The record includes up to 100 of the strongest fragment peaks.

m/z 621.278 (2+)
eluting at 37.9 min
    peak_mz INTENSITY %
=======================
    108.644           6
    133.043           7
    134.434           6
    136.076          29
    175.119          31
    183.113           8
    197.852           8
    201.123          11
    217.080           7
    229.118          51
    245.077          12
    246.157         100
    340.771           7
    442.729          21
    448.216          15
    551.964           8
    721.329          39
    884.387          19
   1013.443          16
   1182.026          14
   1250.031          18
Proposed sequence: IDEYC[+57.0215]ISDAR, almost certain, 99%
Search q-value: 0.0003
Neutral mass: 1240.541 Da
Stretches of unproven order: I1-D2, C5-I6, S7-D8
What each peak is:
133.043 imm C(cam)
136.076 imm Y
175.119 y1
201.123 a2
217.080 int(DE-CO)
229.118 b2
245.077 int(DE)
246.157 y2
448.216 y4
721.329 y6
884.387 y7
1013.443 y8

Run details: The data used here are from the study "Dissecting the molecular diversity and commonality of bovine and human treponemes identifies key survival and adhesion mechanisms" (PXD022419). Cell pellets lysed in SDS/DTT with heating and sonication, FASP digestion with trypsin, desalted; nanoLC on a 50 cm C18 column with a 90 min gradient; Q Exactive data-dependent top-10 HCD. The digesting enzyme was trypsin. Spectra from Q Exactive.